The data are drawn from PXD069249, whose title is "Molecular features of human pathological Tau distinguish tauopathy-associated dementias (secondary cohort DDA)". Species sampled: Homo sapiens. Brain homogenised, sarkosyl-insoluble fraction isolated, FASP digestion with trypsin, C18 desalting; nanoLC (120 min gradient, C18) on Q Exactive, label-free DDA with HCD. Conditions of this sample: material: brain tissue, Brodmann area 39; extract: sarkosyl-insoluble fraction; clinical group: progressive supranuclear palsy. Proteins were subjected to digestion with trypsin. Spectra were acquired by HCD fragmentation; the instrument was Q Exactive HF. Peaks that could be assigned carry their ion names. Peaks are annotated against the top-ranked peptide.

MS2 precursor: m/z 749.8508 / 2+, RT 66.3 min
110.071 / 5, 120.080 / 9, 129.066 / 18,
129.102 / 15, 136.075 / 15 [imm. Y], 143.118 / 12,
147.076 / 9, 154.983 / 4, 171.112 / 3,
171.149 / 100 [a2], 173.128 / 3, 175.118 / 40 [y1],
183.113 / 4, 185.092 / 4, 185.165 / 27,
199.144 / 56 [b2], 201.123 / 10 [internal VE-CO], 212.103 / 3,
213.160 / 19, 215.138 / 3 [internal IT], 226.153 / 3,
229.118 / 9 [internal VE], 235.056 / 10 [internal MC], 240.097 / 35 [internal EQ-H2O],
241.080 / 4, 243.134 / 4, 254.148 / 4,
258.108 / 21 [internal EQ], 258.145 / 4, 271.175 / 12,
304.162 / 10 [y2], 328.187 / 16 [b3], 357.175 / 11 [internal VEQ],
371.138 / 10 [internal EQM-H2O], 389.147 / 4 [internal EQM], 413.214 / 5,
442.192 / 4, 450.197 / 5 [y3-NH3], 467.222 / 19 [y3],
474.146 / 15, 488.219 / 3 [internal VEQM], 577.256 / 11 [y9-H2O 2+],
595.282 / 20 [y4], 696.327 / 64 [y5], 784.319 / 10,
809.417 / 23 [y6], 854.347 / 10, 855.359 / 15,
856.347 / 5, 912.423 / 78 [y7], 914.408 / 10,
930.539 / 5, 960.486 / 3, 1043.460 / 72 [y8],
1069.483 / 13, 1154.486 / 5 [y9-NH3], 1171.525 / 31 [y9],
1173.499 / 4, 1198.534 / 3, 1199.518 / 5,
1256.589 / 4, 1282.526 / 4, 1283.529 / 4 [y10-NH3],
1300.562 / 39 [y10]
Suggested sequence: VVEQMCITQYER
Certainty: 0.90
Modifications: none; Theoretical neutral mass: 1497.6956 Da; Precursor error: -5.7 ppm; Share of listed intensity explained: 72%; Cleavages seen: 10 of 11; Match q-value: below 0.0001; Source protein: Major prion protein (PRNP, P04156); Residues: 209-220; Taxon: Homo sapiens